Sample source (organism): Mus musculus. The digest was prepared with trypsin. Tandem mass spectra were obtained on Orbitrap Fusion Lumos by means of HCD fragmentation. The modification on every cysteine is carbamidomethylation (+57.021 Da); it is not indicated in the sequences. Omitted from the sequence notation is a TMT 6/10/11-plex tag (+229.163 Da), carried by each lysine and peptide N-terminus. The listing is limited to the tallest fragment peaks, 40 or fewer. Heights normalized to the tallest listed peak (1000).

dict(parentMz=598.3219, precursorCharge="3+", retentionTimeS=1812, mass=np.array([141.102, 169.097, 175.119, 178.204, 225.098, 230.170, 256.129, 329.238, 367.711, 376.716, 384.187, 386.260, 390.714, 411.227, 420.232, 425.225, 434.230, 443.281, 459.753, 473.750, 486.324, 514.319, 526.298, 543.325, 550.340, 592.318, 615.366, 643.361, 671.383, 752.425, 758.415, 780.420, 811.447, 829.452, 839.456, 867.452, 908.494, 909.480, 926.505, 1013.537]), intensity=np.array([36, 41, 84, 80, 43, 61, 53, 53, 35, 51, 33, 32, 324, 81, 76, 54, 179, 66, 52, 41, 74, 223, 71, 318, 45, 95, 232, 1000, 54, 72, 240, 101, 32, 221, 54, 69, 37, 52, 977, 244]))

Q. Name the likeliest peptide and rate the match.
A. VGGAEHSPASQPSLAR
How sure: 99%

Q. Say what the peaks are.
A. y1 = 175.119; y5 = 543.325; y6 = 671.383; y7 = 758.415; y8 = 829.452; y9 = 926.505; y10 = 1013.537; b1 = 329.238; b2 = 386.260; b3 = 443.281; b4 = 514.319; b5 = 643.361; b6 = 780.420; b6^2 = 390.714; b7 = 867.452; b7^2 = 434.230; y5-NH3 = 526.298; y8-H2O = 811.447; y9-H2O = 908.494; y9-NH3 = 909.480; b7-H2O^2 = 425.225; b8-H2O^2 = 473.750; a4 = 486.324; a5 = 615.366; a6 = 752.425; a7 = 839.456; p-H2O^3 = 592.318; internal PA-CO = 141.102; internal PA = 169.097; internal HS = 225.098; internal SPA = 256.129; internal PASQ = 384.187; whole tag = 230.170

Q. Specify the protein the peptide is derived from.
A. Lipase maturation factor 1 (Lmf1, Q3U3R4), residues 20 to 35.

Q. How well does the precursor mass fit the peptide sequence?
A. Taking 598.3216 as the calculated m/z, the error equals +0.5 ppm.

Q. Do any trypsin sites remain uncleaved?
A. Missed cleavages: none.